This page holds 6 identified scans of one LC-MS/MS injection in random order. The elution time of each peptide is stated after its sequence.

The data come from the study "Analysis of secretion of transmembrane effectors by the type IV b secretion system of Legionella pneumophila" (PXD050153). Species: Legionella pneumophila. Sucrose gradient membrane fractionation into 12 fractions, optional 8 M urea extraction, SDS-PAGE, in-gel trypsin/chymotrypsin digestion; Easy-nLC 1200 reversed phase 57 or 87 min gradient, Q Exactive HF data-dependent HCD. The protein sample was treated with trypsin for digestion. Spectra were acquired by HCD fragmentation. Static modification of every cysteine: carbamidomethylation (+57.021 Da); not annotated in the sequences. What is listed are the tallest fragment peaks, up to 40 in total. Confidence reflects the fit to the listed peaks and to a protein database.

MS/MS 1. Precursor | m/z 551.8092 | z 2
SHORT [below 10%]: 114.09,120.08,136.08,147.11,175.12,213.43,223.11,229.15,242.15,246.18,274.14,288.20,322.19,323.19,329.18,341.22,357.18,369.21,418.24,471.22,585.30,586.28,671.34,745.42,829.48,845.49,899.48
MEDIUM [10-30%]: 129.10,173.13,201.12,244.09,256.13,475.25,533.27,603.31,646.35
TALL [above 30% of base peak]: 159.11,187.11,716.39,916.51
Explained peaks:
147.11,y1 +K
246.18,y2 +V
475.25,y4 +ND
603.31,y5 +Q
716.39,y6 +L
829.48,y7 +L
916.51,y8 +S
187.11,b2 +SV
274.14,b3 +S
129.10,y1-18
229.15,y2-17
585.30,y5-18
586.28,y5-17
899.48,y8-17
256.13,b3-18
369.21,b4-18
159.11,a2
173.13,int. SL-28
201.12,int. SL
242.15,int. LQ
471.22,int. LQND
Putative peptide: SVSLLQNDVK - secure
RT: 22.3 min

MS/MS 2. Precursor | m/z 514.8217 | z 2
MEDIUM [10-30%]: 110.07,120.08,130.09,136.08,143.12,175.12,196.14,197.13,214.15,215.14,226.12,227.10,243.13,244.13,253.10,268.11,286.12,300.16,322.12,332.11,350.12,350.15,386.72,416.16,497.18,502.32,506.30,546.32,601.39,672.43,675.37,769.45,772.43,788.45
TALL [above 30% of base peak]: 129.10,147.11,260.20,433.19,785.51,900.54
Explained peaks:
147.11,y1 +K
260.20,y2 +I
502.32,y4 +LE
601.39,y5 +V
672.43,y6 +A
785.51,y7 +I
900.54,y8 +D
244.13,b2 +KD
769.45,b7
129.10,y1-18
130.09,y1-17
226.12,b2-18
227.10,b2-17
300.16,int. DIA
Putative peptide: KDIAVLEIK - secure
RT: 23.4 min

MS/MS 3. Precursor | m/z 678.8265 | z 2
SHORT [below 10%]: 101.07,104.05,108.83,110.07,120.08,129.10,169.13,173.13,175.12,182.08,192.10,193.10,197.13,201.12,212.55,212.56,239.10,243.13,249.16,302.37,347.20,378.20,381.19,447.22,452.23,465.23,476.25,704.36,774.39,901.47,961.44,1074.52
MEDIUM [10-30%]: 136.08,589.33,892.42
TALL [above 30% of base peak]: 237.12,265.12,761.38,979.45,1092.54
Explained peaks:
175.12,y1 +R
347.20,y3 +TA
476.25,y4 +E
589.33,y5 +I
704.36,y6 +D
761.38,y7 +G
381.19,y7^2
892.42,y8 +M
979.45,y9 +S
1092.54,y10 +I
265.12,b2 +TY
378.20,b3 +I
465.23,b4 +S
961.44,y9-18
1074.52,y10-18
447.22,b4-18
237.12,a2
173.13,int. IS-28
201.12,int. IS
243.13,int. IE
104.05,imm. M
136.08,imm. Y
Putative peptide: TYISMGDIETAR - secure
RT: 28.5 min

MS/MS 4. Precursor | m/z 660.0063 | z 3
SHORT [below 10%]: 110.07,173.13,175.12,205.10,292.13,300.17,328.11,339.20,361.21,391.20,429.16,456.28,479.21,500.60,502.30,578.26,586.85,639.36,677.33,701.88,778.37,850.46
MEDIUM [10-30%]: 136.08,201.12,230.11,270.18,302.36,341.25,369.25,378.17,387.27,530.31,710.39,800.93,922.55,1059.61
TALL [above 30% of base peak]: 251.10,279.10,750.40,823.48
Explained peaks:
175.12,y1 +R
387.27,y3 +VL
502.30,y4 +D
639.36,y5 +H
710.39,y6 +A
823.48,y7 +I
922.55,y8 +V
1059.61,y9 +H
530.31,y9^2
586.85,y10^2 +I
701.88,y12^2 +DD
750.40,y13^2 +P
800.93,y14^2 +T
850.46,y15^2 +V
279.10,b2 +DY
378.17,b3 +V
479.21,b4 +T
251.10,a2
173.13,int. VT-28
201.12,int. VT
328.11,int. PDD
429.16,int. TPDD
578.26,int. PDDIH
677.33,int. PDDIHV
110.07,imm. H
136.08,imm. Y
Putative peptide: DYVTPDDIHVIAHDVLR - secure
RT: 38.7 min

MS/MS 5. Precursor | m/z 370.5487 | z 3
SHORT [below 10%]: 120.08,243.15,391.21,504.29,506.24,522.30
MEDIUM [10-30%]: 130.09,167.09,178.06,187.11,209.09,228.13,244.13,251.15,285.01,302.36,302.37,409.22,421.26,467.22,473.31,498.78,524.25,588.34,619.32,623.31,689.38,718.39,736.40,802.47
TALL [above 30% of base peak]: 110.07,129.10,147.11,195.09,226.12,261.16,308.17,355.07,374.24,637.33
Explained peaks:
147.11,y1 +K
261.16,y2 +N
374.24,y3 +I
473.31,y4 +V
588.34,y5 +D
689.38,y6 +T
802.47,y7 +L
498.78,y9^2 +GH
308.17,b3 +LGH
421.26,b4 +L
522.30,b5 +T
637.33,b6 +D
736.40,b7 +V
129.10,y1-18
130.09,y1-17
243.15,y2-18
244.13,y2-17
504.29,b5-18
619.32,b6-18
718.39,b7-18
167.09,int. GH-28
195.09,int. GH
228.13,int. IN
251.15,int. HL
409.22,int. GHLT
467.22,int. HLTD
110.07,imm. H
Putative peptide: LGHLTDVINK - secure
RT: 19.9 min

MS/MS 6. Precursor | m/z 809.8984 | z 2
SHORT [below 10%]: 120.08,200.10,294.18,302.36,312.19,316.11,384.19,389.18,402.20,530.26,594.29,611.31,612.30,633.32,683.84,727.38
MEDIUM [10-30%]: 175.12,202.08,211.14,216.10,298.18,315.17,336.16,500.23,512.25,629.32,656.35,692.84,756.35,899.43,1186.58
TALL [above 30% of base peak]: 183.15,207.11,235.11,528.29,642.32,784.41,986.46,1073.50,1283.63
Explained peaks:
175.12,y1 +R
528.29,y4 +PQQ
656.35,y5 +Q
727.38,y6 +A
784.41,y7 +G
899.43,y8 +D
986.46,y9 +S
1073.50,y10 +S
1186.58,y11 +L
1283.63,y12 +P
642.32,y12^2
692.84,y13^2 +T
235.11,b2 +SF
336.16,b3 +T
683.84,y13-18^2
207.11,a2
183.15,int. PL-28
200.10,int. AQ
211.14,int. PL
294.18,int. TPL-18
298.18,int. PLS
312.19,int. TPL
500.23,int. PLSSD
120.08,imm. F
Putative peptide: SFTPLSSDGAQPQQR - secure
RT: 20.2 min